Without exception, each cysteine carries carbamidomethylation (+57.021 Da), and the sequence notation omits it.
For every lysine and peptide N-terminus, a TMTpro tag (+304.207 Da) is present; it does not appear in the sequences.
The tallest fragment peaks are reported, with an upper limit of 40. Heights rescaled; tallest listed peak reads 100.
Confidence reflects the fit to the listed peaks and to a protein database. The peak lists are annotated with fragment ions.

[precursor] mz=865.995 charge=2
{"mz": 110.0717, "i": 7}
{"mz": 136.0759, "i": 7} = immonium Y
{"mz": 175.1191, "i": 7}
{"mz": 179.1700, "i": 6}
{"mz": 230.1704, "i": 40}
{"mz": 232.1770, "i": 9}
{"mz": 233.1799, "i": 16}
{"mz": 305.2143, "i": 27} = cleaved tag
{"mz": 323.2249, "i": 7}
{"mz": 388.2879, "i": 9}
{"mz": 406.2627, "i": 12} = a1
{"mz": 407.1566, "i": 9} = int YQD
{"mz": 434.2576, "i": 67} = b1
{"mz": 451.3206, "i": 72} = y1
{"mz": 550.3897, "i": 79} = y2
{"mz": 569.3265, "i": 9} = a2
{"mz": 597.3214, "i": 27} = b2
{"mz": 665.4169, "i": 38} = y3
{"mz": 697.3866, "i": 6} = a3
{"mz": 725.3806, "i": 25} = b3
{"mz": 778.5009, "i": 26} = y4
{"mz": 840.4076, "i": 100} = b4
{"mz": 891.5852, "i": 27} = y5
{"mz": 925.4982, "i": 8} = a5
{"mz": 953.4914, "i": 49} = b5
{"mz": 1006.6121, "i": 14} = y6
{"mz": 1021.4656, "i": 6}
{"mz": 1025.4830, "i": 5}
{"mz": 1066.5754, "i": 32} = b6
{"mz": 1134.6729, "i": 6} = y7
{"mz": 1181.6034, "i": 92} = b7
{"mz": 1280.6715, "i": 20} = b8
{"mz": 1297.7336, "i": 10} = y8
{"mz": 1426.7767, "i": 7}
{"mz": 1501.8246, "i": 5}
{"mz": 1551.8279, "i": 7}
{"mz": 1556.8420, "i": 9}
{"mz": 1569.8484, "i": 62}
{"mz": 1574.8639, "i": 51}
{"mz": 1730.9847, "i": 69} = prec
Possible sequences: {"EYQDLLN[Deamidated]VK": "99%"}
Modified residues: deamidation on N7; Elemental formula: C66[13C]14H129N13[15N]4O24; Theoretical neutral mass: 1729.9747 Da; Explained intensity: 77%; Observed mass: 1729.975 Da; Order not fixed by the main ion series: none

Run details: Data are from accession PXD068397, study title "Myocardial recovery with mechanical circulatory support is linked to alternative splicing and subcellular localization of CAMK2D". Taxonomy: Homo sapiens. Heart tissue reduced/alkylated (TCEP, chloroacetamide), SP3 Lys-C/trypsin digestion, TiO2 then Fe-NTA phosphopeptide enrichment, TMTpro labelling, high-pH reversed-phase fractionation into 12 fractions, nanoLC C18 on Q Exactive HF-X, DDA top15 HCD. Protease for the digest: trypsin. Note that the instrument was Q Exactive HF-X. Charge deconvolution was applied to those fragments whose charge was readable.